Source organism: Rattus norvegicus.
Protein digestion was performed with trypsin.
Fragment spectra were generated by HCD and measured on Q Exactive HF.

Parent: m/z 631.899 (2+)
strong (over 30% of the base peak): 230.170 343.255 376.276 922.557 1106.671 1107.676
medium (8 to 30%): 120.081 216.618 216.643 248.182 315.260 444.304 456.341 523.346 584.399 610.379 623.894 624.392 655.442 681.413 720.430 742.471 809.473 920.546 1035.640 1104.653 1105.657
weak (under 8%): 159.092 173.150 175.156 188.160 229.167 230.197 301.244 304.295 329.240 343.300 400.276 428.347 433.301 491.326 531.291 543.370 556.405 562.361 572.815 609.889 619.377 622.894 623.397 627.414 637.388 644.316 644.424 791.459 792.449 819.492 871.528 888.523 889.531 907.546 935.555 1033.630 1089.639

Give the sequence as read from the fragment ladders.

The neutral mass of the precursor (m/z 631.899, 2+) is 1261.783 Da.

The y series is read from the C-terminus and starts from water plus a proton (19.018):
y1 376.276: +357.258 = K(+229.16)
y2 562.361: +186.085 = W
y3 619.377: +57.016 = G
y4 720.430: +101.053 = T
y5 819.492: +99.062 = V
y6 920.546: +101.054 = T
From the final y ion to the whole peptide (MH+): 342.24 = L/I with the terminal +229.16

b ladder, read from the N-terminal end, beginning with a proton (1.007):
b1 343.255: +342.248 = L/I with the terminal +229.16
b2 444.304: +101.049 = T
b3 543.370: +99.066 = V
b4 644.424: +101.054 = T
From the last b ion up to MH+ less water: 600.36 = a gap, not read here

Answer: the peptide is (+229.16)-LTVTGWK(+229.16), with calculated mass 1261.780 Da. Telling L from I takes more than these masses.

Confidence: 0.99
What each peak is: imm(W) = 159.092 | cleaved tag = 230.170 | a1 = 315.260 | b1 = 343.255 | y1 = 376.276 | b2 = 444.304 | b3 = 543.370 | y2 = 562.361 | y3 = 619.377 | parent-H2O^2 = 622.894 | parent-H2O^2 iso1 = 623.397 | b4 = 644.424 | y4 = 720.430 | y5 = 819.492 | y6 = 920.546